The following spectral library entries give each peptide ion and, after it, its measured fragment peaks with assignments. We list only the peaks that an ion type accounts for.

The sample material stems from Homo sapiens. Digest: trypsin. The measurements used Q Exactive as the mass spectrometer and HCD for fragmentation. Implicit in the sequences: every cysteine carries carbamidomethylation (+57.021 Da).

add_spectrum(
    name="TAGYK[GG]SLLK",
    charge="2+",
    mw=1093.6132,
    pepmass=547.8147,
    masses=[101.072, 129.066, 129.103, 130.087, 136.076, 145.098, 147.113, 155.082, 173.092, 193.097, 201.124, 212.103, 221.092, 230.114, 242.187, 260.197, 330.178, 373.281, 406.209, 425.252, 433.262, 443.263, 460.314, 461.773, 463.230, 497.292, 538.811, 556.346, 702.453, 865.517, 922.538, 993.576],
    heights=[14, 4, 16, 16, 14, 100, 30, 2, 48, 13, 3, 4, 2, 12, 2, 12, 2, 4, 2, 2, 11, 5, 20, 9, 6, 5, 3, 6, 19, 9, 42, 4],
    label=["internal AG-CO", "internal AG", "y1-H2O", "y1-NH3", "imm(Y)", "a2", "y1", "b2-H2O", "b2", "internal GY-CO", "internal SL", "b3-H2O", "internal GY", "b3", "y2-H2O", "y2", "internal K[GG]S", "y3", "internal YK[GG]", "internal K[GG]SL-H2O", "y6²⁺", "internal K[GG]SL", "y4", "y7²⁺", "internal GYK[GG]", "y8²⁺", "parent-H2O²⁺", "internal K[GG]SLL", "y5", "y6", "y7", "y8"]
)
Estimated probability: 0.99

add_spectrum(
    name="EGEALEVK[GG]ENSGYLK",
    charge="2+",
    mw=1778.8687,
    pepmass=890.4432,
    masses=[102.056, 129.103, 130.087, 136.076, 147.113, 157.134, 169.061, 185.129, 187.072, 201.087, 243.135, 258.109, 260.198, 296.160, 298.104, 308.125, 314.172, 316.115, 369.141, 371.194, 372.189, 387.152, 423.262, 471.257, 472.242, 480.283, 482.226, 500.237, 567.316, 576.308, 611.270, 629.280, 631.825, 664.333, 681.359, 732.886, 792.392, 810.401, 881.939, 1035.516, 1052.540, 1151.610, 1262.637, 1280.656, 1393.732],
    heights=[28, 30, 24, 12, 54, 24, 31, 29, 42, 52, 37, 50, 43, 7, 78, 9, 20, 54, 100, 9, 9, 42, 10, 10, 25, 18, 39, 18, 26, 17, 20, 15, 8, 8, 40, 8, 12, 50, 8, 8, 89, 66, 13, 61, 20],
    label=["a1", "y1-H2O", "y1-NH3", "imm(Y)", "y1", "internal AL-CO", "b2-H2O", "internal AL", "b2", "internal EA", "internal LE", "internal GEA", "y2", "internal EAL-H2O", "b3-H2O", "internal SGY", "internal EAL", "b3", "b4-H2O", "internal GEAL", "internal K[GG]E", "b4", "y3", "internal EVK[GG]", "a5", "y4", "b5-H2O", "b5", "y5", "y9²⁺", "b6-H2O", "b6", "y10-H2O²⁺", "y6-NH3", "y6", "y12²⁺", "y7-H2O", "y7", "parent-NH3²⁺", "y8-NH3", "y8", "y9", "y10-H2O", "y10", "y11"]
)
Estimated probability: 0.99

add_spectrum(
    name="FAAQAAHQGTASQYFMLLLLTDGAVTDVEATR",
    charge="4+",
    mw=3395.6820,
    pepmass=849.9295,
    masses=[101.072, 104.054, 110.072, 120.081, 136.076, 143.119, 171.113, 175.119, 187.145, 191.118, 197.129, 199.181, 201.124, 215.140, 216.099, 217.082, 219.113, 227.176, 228.135, 229.119, 244.093, 274.104, 347.205, 476.247, 575.317, 626.300, 635.303, 690.343, 716.837, 781.864, 790.372, 791.391, 855.888, 856.391, 890.460, 961.494, 1018.520, 1133.545, 1234.597],
    heights=[20, 14, 19, 100, 40, 13, 13, 52, 81, 29, 19, 20, 28, 52, 12, 13, 35, 22, 14, 20, 11, 17, 25, 21, 48, 11, 19, 34, 38, 13, 20, 88, 11, 18, 41, 14, 33, 21, 19],
    label=["imm(Q)", "imm(M)", "imm(H)", "imm(F)", "imm(Y)", "internal AV-CO", "internal AV", "y1", "internal LT-CO", "a2", "internal LT-H2O", "internal LL-CO", "internal VT", "internal LT", "internal SQ", "internal TD", "b2", "internal LL", "internal GAV", "internal VE", "internal DGA", "internal TDG", "y3", "y4", "y5", "b13-H2O²⁺", "b13²⁺", "y6", "b14²⁺", "b15-NH3²⁺", "b15²⁺", "y7", "b16²⁺", "b16²⁺ isotope", "y8", "y9", "y10", "y11", "y12"]
)
Estimated probability: 0.99